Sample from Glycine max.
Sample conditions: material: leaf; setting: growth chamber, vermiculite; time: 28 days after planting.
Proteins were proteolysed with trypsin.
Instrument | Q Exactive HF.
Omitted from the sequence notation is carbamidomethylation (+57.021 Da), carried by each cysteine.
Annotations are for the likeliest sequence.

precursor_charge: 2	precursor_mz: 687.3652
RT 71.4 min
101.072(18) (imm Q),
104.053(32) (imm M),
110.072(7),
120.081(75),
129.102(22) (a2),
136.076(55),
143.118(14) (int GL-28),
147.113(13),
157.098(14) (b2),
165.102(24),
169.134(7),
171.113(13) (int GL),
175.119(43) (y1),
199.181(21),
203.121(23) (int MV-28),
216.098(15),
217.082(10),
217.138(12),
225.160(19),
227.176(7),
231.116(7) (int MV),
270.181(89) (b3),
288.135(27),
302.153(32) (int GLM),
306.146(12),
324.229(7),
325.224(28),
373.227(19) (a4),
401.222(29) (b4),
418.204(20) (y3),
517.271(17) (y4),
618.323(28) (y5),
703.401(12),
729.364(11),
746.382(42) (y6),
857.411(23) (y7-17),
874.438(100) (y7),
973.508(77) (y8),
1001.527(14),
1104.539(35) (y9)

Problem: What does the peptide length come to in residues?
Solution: 12 residues long.

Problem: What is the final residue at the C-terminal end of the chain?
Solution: R (arginine).

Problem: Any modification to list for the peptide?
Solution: Negative.

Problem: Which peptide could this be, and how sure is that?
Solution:
  VGLMVQQTVNER 99%

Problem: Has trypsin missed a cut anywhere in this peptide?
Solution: No missed cleavages.

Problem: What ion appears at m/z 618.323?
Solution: The m/z 618.323 peak is y5, meaning the last 5 residues (TVNER), charge 1+.